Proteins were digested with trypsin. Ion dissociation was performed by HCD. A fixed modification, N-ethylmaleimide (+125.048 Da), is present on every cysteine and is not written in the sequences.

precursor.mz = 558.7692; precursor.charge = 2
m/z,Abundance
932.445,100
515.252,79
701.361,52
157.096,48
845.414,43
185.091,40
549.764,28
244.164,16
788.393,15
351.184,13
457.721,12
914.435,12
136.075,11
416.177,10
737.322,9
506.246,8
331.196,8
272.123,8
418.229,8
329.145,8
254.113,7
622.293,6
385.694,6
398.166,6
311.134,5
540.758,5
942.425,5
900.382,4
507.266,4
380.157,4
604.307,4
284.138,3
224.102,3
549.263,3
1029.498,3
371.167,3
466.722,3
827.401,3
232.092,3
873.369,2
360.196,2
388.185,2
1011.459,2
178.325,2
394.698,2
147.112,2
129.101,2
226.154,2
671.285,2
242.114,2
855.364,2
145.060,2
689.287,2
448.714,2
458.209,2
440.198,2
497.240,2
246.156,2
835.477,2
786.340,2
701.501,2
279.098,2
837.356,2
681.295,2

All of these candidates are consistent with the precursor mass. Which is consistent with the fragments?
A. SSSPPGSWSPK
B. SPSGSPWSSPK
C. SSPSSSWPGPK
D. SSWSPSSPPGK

B fits best. b and y ions matched in the spectrum: 8 for A, 20 for B, 7 for C and 3 for D.

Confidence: very high
Fragment annotation: y1-H2O (129.101); internal-SG (145.060); y1 (147.112); a2 (157.096); b2 (185.091); internal-PSG-H2O (224.102); y2-H2O (226.154); internal-SGS (232.092); internal-PSG (242.114); y2 (244.164); b3-H2O (254.113); b3 (272.123); internal-PW (284.138); b4-H2O (311.134); b4 (329.145); y3 (331.196); y6^2 (351.184); y7-H2O^2 (385.694); y7^2 (394.698); b5-H2O (398.166); b5 (416.177); y4 (418.229); y9-H2O^2 (457.721); y9-NH3^2 (458.209); y9^2 (466.722); y10-H2O^2 (506.246); y10^2 (515.252); parent-H2O^2 (549.764); y5 (604.307); b7-H2O (681.295); y6 (701.361); b8 (786.340); y7 (788.393); y8-H2O (827.401); y8 (845.414); b9-H2O (855.364); b9 (873.369); y9-H2O (914.435); y9 (932.445); y10 (1029.498)